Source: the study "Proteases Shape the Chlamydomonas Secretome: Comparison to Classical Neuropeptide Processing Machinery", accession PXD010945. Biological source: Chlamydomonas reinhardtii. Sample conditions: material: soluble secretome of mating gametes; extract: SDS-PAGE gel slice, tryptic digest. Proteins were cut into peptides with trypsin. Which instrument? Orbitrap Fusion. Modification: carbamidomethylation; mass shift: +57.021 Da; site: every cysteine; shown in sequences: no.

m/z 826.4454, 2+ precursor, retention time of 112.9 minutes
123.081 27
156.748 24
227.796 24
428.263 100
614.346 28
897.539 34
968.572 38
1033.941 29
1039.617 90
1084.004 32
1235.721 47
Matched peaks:
428.26 → y4
614.35 → y5
897.54 → y8
968.57 → y9
1039.62 → y10
1235.72 → y12
Ranked matches:
1. SGNTGPVAAALVWPVGR	90%
Elemental formula: C74H118N22O21
Theoretical neutral mass: 1650.8842 Da
Precursor mass error: -4.8 ppm
Matched intensity: 71%
Bonds covered: 6 of 16
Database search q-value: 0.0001
Taxon: Chlamydomonas reinhardtii
Observed mass: 1650.876 Da
Residues whose order the peaks leave open: S1-G5, P6-V7, A10-V12, P14-R17